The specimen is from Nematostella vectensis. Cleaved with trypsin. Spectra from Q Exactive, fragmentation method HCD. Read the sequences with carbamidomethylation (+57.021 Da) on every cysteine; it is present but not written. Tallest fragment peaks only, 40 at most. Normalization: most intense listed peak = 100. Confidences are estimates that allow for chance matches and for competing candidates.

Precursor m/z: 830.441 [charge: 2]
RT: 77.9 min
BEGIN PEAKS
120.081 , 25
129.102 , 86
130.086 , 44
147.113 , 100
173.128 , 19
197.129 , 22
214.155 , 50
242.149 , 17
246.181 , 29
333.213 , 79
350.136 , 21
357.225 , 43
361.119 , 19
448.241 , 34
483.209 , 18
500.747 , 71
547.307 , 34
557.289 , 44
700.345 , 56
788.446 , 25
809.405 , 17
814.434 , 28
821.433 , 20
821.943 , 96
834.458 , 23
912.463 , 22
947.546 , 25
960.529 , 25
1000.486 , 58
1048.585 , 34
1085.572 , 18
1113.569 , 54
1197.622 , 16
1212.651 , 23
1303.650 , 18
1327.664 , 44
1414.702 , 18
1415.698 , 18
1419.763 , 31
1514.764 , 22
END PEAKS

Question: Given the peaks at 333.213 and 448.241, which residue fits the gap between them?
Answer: The peaks are 115.028 apart, matching aspartate (D) with residue mass 115.027.

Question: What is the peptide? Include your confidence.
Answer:
  SIRPMDTQAIVDSVK (near certain, 99%)

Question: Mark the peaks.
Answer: y1 (147.11), y2 (246.18), y3 (333.21), y4 (448.24), y5 (547.31), y9 (960.53), y12 (1303.65), b3 (357.23), b6 (700.35), b9 (1000.49), b9(2+) (500.75), b10 (1113.57), b10(2+) (557.29), b11 (1212.65), b12 (1327.66), b13 (1414.70), y1-18 (129.10), y1-17 (130.09), a2 (173.13), a10 (1085.57), p-18(2+) (821.43), b13 M+1 (1415.70)

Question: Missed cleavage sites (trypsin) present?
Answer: Count: 0.